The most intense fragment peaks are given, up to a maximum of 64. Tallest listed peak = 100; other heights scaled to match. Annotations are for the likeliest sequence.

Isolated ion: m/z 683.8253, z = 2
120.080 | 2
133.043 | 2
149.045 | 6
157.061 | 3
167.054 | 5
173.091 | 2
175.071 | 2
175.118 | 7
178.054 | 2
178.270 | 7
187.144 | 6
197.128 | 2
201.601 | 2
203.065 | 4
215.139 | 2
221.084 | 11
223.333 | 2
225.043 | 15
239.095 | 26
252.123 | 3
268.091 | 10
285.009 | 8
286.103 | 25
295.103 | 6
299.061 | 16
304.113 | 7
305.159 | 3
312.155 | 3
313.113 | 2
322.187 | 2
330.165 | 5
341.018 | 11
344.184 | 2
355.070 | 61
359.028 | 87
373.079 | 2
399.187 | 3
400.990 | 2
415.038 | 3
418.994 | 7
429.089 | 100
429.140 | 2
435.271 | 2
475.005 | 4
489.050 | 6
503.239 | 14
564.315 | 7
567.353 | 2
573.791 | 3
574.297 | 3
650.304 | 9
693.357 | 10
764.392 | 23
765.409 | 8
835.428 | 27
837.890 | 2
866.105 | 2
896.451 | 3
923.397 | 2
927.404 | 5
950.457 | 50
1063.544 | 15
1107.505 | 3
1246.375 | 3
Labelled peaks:
175.12,y(1) +R
322.19,y(2) +F
435.27,y(3) +I
564.32,y(4) +E
693.36,y(5) +E
764.39,y(6) +A
835.43,y(7) +A
950.46,y(8) +D
1063.54,y(9) +L
203.07,b(2) +DS
304.11,b(3) +T
305.16,y(2)-NH3
573.79,y(10)-H2O++
286.10,b(3)-H2O
399.19,b(4)-H2O
175.07,a(2)
312.16,int(TLD-H2O)
330.17,int(TLD)
120.08,imm(F)
574.30,y(10)-H2O++ iso1
Peptide: DSTLDAAEEIFR
Posterior probability: 0.99
Modifications: none
Theoretical neutral mass: 1365.6412 Da
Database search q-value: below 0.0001
Species: Mus musculus
Measured neutral mass: 1365.636 Da
Residues whose order the peaks leave open: D1-S2

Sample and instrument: Species sampled: Mus musculus. Sample details: material: liver; time: adult; extract: 80S ribosome (monosome) proteins. The protease used was trypsin. Measured on Orbitrap Fusion Lumos (HCD).